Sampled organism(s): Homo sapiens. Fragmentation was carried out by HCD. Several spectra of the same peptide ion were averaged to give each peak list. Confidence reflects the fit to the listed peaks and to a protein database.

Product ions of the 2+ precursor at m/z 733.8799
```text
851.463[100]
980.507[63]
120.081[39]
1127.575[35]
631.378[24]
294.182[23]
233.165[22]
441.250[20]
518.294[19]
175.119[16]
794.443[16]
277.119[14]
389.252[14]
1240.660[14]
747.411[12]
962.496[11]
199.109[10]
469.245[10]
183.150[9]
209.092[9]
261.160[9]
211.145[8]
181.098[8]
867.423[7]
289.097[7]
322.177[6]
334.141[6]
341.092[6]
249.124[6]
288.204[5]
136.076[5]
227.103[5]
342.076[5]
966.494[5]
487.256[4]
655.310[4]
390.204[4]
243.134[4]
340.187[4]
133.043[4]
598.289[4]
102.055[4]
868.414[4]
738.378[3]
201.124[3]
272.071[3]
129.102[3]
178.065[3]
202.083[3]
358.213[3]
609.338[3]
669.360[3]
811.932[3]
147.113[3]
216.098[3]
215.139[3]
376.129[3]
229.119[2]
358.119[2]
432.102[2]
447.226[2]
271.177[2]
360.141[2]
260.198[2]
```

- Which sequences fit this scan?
  EPLFEGYIETLR 99%

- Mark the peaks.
  175.119 [y1], 288.204 [y2], 389.252 [y3], 518.294 [y4], 631.378 [y5], 794.443 [y6], 851.463 [y7], 980.507 [y8], 1127.575 [y9], 1240.660 [y10], 669.360 [y11²⁺], 227.103 [b2], 340.187 [b3], 487.256 [b4], 271.177 [y2-NH3], 962.496 [y8-H2O], 209.092 [b2-H2O], 322.177 [b3-H2O], 469.245 [b4-H2O], 598.289 [b5-H2O], 655.310 [b6-H2O], 102.055 [a1], 199.109 [a2], 183.150 [internal PL-CO], 211.145 [internal PL], 215.139 [internal TL], 233.165 [internal LF-CO], 243.134 [internal IE], 249.124 [internal FE-CO], 261.160 [internal LF], 277.119 [internal FE], 334.141 [internal FEG], 358.213 [internal PLF], 390.204 [internal LFE], 447.226 [internal LFEG], 120.081 [immonium F], 136.076 [immonium Y]

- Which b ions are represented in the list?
  b2, b3 and b4.

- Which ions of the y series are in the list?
  y1, y2, y3, y4, y5, y6, y7, y8, y9, y10 and y11.

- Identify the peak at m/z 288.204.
  The peak at m/z 288.204 is the ion y2, which here means the last 2 residues (LR), charge 1+.

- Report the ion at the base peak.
  Peak at m/z 851.463, assigned y7: the last 7 residues (GYIETLR), charge 1+.